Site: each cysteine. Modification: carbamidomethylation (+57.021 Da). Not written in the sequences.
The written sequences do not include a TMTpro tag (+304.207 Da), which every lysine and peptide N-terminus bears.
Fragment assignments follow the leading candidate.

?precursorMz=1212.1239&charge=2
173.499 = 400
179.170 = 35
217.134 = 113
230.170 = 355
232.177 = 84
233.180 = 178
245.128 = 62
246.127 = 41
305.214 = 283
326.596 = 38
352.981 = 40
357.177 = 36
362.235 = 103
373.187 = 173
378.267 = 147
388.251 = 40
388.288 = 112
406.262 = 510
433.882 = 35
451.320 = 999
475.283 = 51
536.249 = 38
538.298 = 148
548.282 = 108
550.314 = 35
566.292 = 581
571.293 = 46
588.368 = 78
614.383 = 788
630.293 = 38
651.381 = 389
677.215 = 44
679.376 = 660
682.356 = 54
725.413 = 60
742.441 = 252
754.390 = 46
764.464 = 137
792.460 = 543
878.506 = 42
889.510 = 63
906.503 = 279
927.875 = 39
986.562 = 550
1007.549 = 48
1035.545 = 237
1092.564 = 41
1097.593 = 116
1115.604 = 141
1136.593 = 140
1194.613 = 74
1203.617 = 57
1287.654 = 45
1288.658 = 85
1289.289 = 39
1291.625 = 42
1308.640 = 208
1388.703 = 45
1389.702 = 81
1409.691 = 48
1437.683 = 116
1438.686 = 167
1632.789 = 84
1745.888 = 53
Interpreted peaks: 217.13 PF-CO internal | 245.13 PF internal | 305.21 whole tag | 357.18 LNE internal | 373.19 PFQ internal | 378.27 a1 | 406.26 b1 | 451.32 y1 | 536.25 PFQY internal | 538.30 a2 | 548.28 b2-H2O | 566.29 b2 | 614.38 y2 | 651.38 a3 | 679.38 b3 | 725.41 y3-NH3 | 742.44 y3 | 764.46 a4 | 792.46 b4 | 878.51 a5 | 889.51 y4 | 906.50 b5 | 986.56 y5 | 1007.55 a6 | 1035.55 b6 | 1097.59 y6-H2O | 1115.60 y6 | 1136.59 b7 | 1203.62 parent-NH3^2+ | 1287.65 y8 | 1291.63 b9-NH3 | 1308.64 b9 | 1388.70 y9 | 1409.69 a10 | 1437.68 b10 | 1438.69 b10 iso1
Proposed sequence: TCLLNETGDEPFQYK [0.99]
Calculated mass: 2422.2336 Da | Precursor mass error: -0.1 ppm | Source protein: Glutamine synthetase (Glul, P09606) | Residues: 358-372 | Protein's organism: Rattus norvegicus | Precursor neutral mass: 2422.233 Da

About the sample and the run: The biological source of the sample is Rattus norvegicus. Conditions of this sample: material: whole brain. Enzyme: trypsin. Fragment spectra were generated by HCD and measured on Orbitrap Fusion.